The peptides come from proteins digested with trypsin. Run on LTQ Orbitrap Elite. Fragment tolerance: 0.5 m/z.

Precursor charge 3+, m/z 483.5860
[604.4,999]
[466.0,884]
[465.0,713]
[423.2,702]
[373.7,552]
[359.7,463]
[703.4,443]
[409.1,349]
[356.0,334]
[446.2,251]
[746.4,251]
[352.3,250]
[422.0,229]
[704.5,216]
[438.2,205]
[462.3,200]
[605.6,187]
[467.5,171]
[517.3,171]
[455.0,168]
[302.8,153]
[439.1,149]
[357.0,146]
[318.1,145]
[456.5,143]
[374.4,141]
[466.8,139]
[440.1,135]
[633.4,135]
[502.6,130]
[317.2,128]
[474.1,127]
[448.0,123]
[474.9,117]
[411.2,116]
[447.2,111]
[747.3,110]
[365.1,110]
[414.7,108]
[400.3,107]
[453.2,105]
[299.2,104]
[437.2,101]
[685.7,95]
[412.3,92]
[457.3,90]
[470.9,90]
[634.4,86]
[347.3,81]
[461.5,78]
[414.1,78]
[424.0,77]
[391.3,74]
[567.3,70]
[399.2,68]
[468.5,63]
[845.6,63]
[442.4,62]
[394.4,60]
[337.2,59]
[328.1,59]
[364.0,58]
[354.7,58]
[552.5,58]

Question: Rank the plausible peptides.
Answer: M[Oxidation]NKNELVSAVAEK - 99%

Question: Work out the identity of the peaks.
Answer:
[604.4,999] [y6]
[466.0,884] [?]
[465.0,713] [?]
[423.2,702] [b7^2]
[373.7,552] [b6^2]
[359.7,463] [?]
[703.4,443] [y7]
[409.1,349] [y8^2]
[356.0,334] [?]
[446.2,251] [y4]
[746.4,251] [b6]
[352.3,250] [y7^2]
[422.0,229] [?]
[704.5,216] [y7 M+1]
[438.2,205] [?]
[462.3,200] [?]
[605.6,187] [?]
[467.5,171] [?]
[517.3,171] [y5]
[455.0,168] [?]
[302.8,153] [y6^2]
[439.1,149] [?]
[357.0,146] [?]
[318.1,145] [?]
[456.5,143] [?]
[374.4,141] [?]
[466.8,139] [?]
[440.1,135] [?]
[633.4,135] [b5]
[502.6,130] [b9^2]
[317.2,128] [b5^2]
[474.1,127] [?]
[448.0,123] [?]
[474.9,117] [?]
[411.2,116] [?]
[447.2,111] [?]
[747.3,110] [b6 M+1]
[365.1,110] [?]
[414.7,108] [?]
[400.3,107] [?]
[453.2,105] [?]
[299.2,104] [?]
[437.2,101] [?]
[685.7,95] [?]
[412.3,92] [?]
[457.3,90] [?]
[470.9,90] [?]
[634.4,86] [?]
[347.3,81] [y3]
[461.5,78] [?]
[414.1,78] [?]
[424.0,77] [?]
[391.3,74] [?]
[567.3,70] [?]
[399.2,68] [?]
[468.5,63] [?]
[845.6,63] [b7]
[442.4,62] [?]
[394.4,60] [?]
[337.2,59] [?]
[328.1,59] [?]
[364.0,58] [?]
[354.7,58] [?]
[552.5,58] [?]

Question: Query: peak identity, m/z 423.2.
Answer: What appears at m/z 423.2 is b7^2, namely the first 7 residues (MNKNELV), charge 2+.

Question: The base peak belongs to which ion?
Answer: m/z 604.4 is assigned as y6, that is, the last 6 residues (SAVAEK), charge 1+.

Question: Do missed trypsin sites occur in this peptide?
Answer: Missed sites: 1, after K3.

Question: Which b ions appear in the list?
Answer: b5, b6, b7 and b9.